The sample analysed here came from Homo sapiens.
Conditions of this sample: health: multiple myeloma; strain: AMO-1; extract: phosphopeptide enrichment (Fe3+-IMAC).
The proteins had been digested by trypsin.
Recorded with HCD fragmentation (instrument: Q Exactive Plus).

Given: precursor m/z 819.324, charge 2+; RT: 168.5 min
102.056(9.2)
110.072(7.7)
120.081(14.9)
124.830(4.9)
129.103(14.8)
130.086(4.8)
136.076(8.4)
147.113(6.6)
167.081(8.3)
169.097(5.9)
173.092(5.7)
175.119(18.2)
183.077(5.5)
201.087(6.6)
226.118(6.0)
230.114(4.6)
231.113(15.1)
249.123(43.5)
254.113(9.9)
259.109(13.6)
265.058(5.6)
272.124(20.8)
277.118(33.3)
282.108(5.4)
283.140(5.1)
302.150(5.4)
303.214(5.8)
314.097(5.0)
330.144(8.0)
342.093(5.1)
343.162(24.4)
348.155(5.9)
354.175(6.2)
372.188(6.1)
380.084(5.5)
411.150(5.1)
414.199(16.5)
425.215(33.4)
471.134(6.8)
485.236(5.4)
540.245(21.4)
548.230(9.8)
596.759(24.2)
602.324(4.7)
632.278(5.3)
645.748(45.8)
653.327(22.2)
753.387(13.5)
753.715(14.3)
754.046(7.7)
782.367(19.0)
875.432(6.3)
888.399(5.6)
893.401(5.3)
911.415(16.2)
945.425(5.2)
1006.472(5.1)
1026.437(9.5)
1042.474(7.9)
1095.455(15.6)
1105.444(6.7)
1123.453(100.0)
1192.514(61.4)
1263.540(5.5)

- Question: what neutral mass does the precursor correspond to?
  It is 1636.633 Da, since (m/z − 1.00728) × 2 gives that value.

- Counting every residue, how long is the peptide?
  Length: 13 residues.

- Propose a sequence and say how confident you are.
  EFAPS(ph)DEELDSYR [0.99]

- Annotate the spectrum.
  a1 (102.056), immonium F (120.081), immonium Y (136.076), internal AP (169.097), y1 (175.119), a2 (249.123), b2-H2O (259.109), internal PS(ph) (265.058), b2 (277.118), b3-H2O (330.144), b3 (348.155), internal PS(ph)D (380.084), y3 (425.215), y4 (540.245), y9-H3PO4(2+) (548.230), y10-H3PO4(2+) (596.759), y11-H3PO4(2+) (632.278), y10(2+) (645.748), y5 (653.327), y6 (782.367), y7-H2O (893.401), y7 (911.415), y8 (1026.437), y9-H3PO4 (1095.455), y10-H3PO4 (1192.514), y11-H3PO4 (1263.540)